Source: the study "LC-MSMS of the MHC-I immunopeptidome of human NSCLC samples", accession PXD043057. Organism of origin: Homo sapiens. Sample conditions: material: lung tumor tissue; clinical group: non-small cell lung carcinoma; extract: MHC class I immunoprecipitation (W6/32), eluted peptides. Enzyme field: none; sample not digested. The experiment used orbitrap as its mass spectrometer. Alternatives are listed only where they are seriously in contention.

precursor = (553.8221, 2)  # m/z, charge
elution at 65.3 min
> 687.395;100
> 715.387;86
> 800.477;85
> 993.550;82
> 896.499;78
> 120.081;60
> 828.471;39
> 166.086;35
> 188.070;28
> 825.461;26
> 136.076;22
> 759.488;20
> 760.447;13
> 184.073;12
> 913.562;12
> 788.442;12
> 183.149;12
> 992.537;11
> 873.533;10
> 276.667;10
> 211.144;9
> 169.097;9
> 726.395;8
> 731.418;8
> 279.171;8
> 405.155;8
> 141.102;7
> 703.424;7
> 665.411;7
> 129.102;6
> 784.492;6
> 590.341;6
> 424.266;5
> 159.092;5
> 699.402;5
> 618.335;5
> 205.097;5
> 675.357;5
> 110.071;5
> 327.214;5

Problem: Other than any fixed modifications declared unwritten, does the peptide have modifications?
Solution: Negative.

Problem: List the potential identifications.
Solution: LPAVRQYLF [high, 99%]

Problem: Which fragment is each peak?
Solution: y1+ at 166.086; y2+ at 279.171; y5+ at 726.395; y6+ at 825.461; y7+ at 896.499; y8+ at 993.550; b2+ at 211.144; b6+ at 665.411; b7+ at 828.471; a2+ at 183.149; a7+ at 800.477; int(PA-CO) at 141.102; int(PA) at 169.097; int(AVR) at 327.214; int(PAVR) at 424.266; int(PAVRQY) at 715.387; immonium F at 120.081; immonium Y at 136.076

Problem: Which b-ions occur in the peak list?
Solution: b2, b6 and b7.

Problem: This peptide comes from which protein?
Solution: 26S proteasome non-ATPase regulatory subunit 6 (PSMD6, Q15008), residues 253 to 261.

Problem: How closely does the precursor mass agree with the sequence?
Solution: m/z calculated: 553.8215. Resulting error: +1.1 ppm.